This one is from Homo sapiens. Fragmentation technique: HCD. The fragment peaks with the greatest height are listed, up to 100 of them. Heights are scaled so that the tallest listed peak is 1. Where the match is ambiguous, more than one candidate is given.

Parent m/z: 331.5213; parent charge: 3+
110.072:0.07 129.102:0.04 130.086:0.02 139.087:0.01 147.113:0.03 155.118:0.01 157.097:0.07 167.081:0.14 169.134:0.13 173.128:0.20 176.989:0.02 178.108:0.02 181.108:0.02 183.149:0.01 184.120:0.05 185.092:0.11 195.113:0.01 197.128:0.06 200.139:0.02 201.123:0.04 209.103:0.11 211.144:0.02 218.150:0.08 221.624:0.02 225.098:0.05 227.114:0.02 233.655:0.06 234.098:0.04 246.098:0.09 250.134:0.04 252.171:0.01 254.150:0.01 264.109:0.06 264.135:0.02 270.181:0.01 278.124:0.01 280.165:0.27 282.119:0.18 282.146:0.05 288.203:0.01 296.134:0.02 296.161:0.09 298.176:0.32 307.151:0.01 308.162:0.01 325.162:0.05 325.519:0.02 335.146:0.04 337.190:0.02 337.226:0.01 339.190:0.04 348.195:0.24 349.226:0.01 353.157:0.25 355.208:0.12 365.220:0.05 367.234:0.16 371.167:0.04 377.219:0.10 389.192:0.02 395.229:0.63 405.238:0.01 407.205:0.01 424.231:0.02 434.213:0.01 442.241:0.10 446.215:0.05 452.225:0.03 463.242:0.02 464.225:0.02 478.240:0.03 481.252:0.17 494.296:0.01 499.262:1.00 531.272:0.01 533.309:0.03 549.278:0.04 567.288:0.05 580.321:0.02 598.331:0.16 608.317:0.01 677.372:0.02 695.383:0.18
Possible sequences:
  PSLPVGSHAK [0.99]
Calculated monoisotopic mass: 991.5451 Da; Precursor error: -3.0 ppm; Protein: Gastric inhibitory polypeptide (GIP, P09681); Protein positions: 32-41; Protein's organism: Homo sapiens; Order taken from the database: P1-S2
Ion assignments:
m/z 499.262: y(5)
m/z 395.229: b(4)
m/z 298.176: b(3)
m/z 280.165: b(3)-H2O
m/z 353.157: internal GSHA
m/z 348.195: y(7)^2
m/z 282.119: internal GSH
m/z 695.383: y(7)
m/z 481.252: y(5)-H2O
m/z 598.331: y(6)
m/z 367.234: a(4)
m/z 167.081: b(2)-H2O
m/z 169.134: internal PV-CO
m/z 355.208: y(3)
m/z 209.103: internal HA
m/z 185.092: b(2)
m/z 442.241: y(4)
m/z 377.219: b(4)-H2O
m/z 218.150: y(2)
m/z 157.097: a(2)
m/z 110.072: H immonium
m/z 264.109: internal GSH-H2O
m/z 197.128: internal PV
m/z 225.098: internal SH
m/z 129.102: y(1)-H2O
m/z 201.123: y(2)-NH3
m/z 339.190: y(7)-H2O^2
m/z 549.278: internal PVGSHA
m/z 250.134: y(5)^2
m/z 147.113: y(1)
m/z 478.240: internal PVGSH
m/z 533.309: b(6)-H2O
m/z 221.624: y(4)^2
m/z 178.108: y(3)^2
m/z 130.086: y(1)-NH3
m/z 580.321: y(6)-H2O
m/z 677.372: y(7)-H2O
m/z 296.134: internal SHA
m/z 211.144: internal LP
m/z 200.139: y(2)-H2O
m/z 424.231: y(4)-H2O
m/z 181.108: internal HA-CO
m/z 325.519: precursor-H2O^3
m/z 183.149: internal LP-CO
m/z 270.181: a(3)
m/z 254.150: internal PVG
m/z 278.124: internal SHA-H2O
m/z 494.296: b(5)